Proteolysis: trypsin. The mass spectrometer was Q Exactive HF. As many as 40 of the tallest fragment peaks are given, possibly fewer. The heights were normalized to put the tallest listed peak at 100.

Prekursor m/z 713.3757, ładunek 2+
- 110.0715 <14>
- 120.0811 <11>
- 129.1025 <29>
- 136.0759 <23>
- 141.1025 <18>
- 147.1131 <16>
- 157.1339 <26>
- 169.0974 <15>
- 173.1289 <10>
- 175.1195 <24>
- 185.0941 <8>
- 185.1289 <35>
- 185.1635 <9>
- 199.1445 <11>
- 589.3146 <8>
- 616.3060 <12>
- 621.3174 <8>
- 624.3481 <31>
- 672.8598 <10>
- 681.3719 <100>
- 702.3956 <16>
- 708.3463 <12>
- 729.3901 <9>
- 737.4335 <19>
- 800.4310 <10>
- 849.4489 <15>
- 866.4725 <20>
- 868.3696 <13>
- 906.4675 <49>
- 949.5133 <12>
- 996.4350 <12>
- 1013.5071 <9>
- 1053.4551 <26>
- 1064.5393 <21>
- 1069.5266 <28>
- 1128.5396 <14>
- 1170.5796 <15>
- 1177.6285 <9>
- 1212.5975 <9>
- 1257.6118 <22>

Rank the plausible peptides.
LALDM[Oxidation]EISAYRK [0.99]

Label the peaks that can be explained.
prec-CH4SO++ (681.3719), b2+ (185.1289), y5+ (624.3481), y1-H2O+ (129.1025), a2+ (157.1339), Imm-Y (136.0759), y9-CH4SO+ (1064.5393), y7+ (866.4725), y6+ (737.4335), y1+ (147.1131), y7-NH3+ (849.4489), y9+ (1128.5396), y8-CH4SO+ (949.5133), y10-CH4SO+ (1177.6285), y8+ (1013.5071), y10-CH4SO++ (589.3146), y10++ (621.3174)

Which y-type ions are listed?
y1, y5, y6, y7, y8, y9 and y10.

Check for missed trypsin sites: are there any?
No cut occurred after R11, so the count is 1.

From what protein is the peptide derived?
Lamin-B1 (LMNB1, P20700), residues 368 to 379.